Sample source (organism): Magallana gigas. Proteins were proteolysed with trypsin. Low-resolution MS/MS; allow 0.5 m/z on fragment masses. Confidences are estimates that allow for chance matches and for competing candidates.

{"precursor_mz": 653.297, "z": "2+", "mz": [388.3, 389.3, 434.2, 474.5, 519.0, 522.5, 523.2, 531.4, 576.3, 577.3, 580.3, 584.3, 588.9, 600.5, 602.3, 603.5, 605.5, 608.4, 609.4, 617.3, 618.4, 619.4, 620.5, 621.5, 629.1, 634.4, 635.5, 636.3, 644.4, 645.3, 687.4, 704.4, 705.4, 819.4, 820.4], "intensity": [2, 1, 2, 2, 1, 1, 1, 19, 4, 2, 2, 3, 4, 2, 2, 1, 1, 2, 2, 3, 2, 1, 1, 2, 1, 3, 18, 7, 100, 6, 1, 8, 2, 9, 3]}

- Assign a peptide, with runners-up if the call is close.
  EDNKDQGMNVR (0.99)

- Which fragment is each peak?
  644.4 precursor-H2O++
531.4 y9++
819.4 y7
704.4 y6
576.3 y5
588.9 y10++
820.4 y7 M+1
584.3 b5-H2O
705.4 y6 M+1
602.3 b5
474.5 y8++
577.3 y5 M+1